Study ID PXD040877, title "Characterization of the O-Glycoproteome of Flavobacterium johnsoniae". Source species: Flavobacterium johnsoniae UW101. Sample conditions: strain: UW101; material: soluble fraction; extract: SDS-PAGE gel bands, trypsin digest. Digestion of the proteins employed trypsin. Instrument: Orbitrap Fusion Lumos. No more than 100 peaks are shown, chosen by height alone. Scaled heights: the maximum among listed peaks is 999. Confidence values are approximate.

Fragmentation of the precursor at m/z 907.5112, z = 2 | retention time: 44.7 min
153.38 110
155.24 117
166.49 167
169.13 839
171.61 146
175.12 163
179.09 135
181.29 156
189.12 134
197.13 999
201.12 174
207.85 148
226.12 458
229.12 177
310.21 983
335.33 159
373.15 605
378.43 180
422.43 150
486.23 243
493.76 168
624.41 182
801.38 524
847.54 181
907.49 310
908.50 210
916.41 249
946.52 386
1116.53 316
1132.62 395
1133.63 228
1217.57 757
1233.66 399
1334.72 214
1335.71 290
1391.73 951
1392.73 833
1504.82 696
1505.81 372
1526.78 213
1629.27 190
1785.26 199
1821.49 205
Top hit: PVLIGTTSVEISELLSR
Probability: 0.99
PTMs: none
Molecular formula: C80H140N20O27
Calculated monoisotopic mass: 1813.0197 Da
Precursor mass error: -6.5 ppm
Matched intensity: 53%
Backbone bonds with an ion: 8 of 16
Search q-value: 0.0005
Protein: Protein translocase subunit SecA (secA, A5F9W6)
Position in protein: 631-647
Observed mass: 1813.008 Da
Order not fixed by the main ion series: P1-V2, S8-V9, E10-S16
Assignments:
169.13  a2
175.12  y1
197.13  b2
201.12  int(IS)
229.12  int(VE)
310.21  b3
946.52  y8
1132.62  y10
1133.63  y10 M+1
1233.66  y11
1334.72  y12
1335.71  y12 M+1
1391.73  y13
1392.73  y13 M+1
1504.82  y14